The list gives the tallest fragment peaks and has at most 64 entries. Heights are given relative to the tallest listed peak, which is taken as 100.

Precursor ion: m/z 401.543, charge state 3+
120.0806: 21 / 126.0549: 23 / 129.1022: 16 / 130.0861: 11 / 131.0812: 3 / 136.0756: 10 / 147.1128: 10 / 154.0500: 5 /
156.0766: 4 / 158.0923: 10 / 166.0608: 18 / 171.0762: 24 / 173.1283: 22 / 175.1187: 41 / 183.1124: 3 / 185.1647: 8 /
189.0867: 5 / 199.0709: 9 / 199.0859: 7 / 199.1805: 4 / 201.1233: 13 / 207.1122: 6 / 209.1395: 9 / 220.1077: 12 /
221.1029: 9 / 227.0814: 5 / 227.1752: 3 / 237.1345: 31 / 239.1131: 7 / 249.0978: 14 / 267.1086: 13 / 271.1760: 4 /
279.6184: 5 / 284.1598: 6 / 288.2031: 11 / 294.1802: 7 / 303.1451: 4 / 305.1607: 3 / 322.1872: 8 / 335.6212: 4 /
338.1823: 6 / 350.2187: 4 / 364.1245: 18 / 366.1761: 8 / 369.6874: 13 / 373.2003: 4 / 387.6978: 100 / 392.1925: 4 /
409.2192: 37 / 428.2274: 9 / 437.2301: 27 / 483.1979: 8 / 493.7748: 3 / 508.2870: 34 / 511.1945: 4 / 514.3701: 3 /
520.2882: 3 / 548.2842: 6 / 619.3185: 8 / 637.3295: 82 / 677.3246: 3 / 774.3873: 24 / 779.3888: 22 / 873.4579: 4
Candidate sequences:
1) ESIVHEVSFR - near certain
Modified residues: none
Chemical formula: C53H83N15O17
Matched intensity: 65%
Cleavages seen: 8 of 9
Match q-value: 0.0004
Neutral mass: 1201.607 Da
Annotated peaks:
120.0806: 21 [imm(F)] / 126.0549: 23 [unknown] / 129.1022: 16 [unknown] / 130.0861: 11 [unknown] / 131.0812: 3 [unknown] / 136.0756: 10 [unknown] / 147.1128: 10 [unknown] / 154.0500: 5 [unknown] /
156.0766: 4 [unknown] / 158.0923: 10 [y1-NH3+] / 166.0608: 18 [unknown] / 171.0762: 24 [unknown] / 173.1283: 22 [int SI-CO] / 175.1187: 41 [y1+] / 183.1124: 3 [int SI-H2O] / 185.1647: 8 [unknown] /
189.0867: 5 [a2+] / 199.0709: 9 [b2-H2O+] / 199.0859: 7 [unknown] / 199.1805: 4 [unknown] / 201.1233: 13 [int SI] / 207.1122: 6 [unknown] / 209.1395: 9 [int VH-CO] / 220.1077: 12 [unknown] /
221.1029: 9 [unknown] / 227.0814: 5 [unknown] / 227.1752: 3 [unknown] / 237.1345: 31 [int VH] / 239.1131: 7 [int HE-CO] / 249.0978: 14 [int HE-H2O] / 267.1086: 13 [int HE] / 271.1760: 4 [unknown] /
279.6184: 5 [unknown] / 284.1598: 6 [unknown] / 288.2031: 11 [unknown] / 294.1802: 7 [unknown] / 303.1451: 4 [unknown] / 305.1607: 3 [y2-NH3+] / 322.1872: 8 [y2+] / 335.6212: 4 [unknown] /
338.1823: 6 [unknown] / 350.2187: 4 [int IVH] / 364.1245: 18 [unknown] / 366.1761: 8 [int VHE] / 369.6874: 13 [unknown] / 373.2003: 4 [unknown] / 387.6978: 100 [y6++] / 392.1925: 4 [y3-NH3+] /
409.2192: 37 [y3+] / 428.2274: 9 [y7-H2O++] / 437.2301: 27 [y7++] / 483.1979: 8 [unknown] / 493.7748: 3 [y8++] / 508.2870: 34 [y4+] / 511.1945: 4 [unknown] / 514.3701: 3 [unknown] /
520.2882: 3 [unknown] / 548.2842: 6 [b5-H2O+] / 619.3185: 8 [y5-H2O+] / 637.3295: 82 [y5+] / 677.3246: 3 [b6-H2O+] / 774.3873: 24 [y6+] / 779.3888: 22 [unknown] / 873.4579: 4 [y7+]

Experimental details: Organism: Marchantia polymorpha. The proteins had been digested by trypsin. Instrument: Orbitrap Exploris 480, HCD.